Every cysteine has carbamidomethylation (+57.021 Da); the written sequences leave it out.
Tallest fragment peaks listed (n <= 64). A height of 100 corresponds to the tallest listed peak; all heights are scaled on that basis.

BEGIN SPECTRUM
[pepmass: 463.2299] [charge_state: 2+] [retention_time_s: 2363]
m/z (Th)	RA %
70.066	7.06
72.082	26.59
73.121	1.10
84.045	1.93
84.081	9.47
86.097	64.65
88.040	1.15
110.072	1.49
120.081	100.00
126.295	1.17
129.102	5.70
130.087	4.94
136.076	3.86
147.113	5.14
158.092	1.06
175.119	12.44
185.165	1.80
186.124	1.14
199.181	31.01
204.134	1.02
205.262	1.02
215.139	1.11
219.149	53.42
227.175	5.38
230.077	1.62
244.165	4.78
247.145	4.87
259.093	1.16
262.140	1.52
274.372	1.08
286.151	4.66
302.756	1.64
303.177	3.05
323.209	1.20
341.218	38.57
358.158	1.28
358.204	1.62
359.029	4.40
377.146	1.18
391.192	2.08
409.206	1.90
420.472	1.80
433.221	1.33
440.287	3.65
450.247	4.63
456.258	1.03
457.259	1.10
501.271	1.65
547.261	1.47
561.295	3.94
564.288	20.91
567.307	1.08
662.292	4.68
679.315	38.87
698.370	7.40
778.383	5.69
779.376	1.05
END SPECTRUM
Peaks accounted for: y1 = 175.119, y2 = 303.177, y3 = 450.247, y4 = 564.288, y5 = 679.315, y6 = 778.383, b2 = 247.145, y1-NH3 = 158.092, y2-NH3 = 286.151, y3-NH3 = 433.221, y4-NH3 = 547.261, y5-NH3 = 662.292, a2 = 219.149, internal DN = 230.077, internal DNF = 377.146, immonium V = 72.082, immonium Q-NH3 = 84.045, immonium D = 88.040, immonium F = 120.081
Best candidate: FVDNFQR
Confidence in the match: very high, 99%
Calculated monoisotopic mass: 924.4454 Da
Bond coverage: 6 of 6
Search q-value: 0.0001
Protein: Large ribosomal subunit protein uL1m (mRpL1, Q9VHT5)
Position in protein: 138-144

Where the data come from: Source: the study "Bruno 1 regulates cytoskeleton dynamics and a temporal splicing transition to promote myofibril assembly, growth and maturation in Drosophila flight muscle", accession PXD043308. The sample is from Drosophila melanogaster. The sample: material: flight muscle. Peptides were produced with trypsin as the protease. How were the spectra acquired? On Q Exactive HF, using HCD.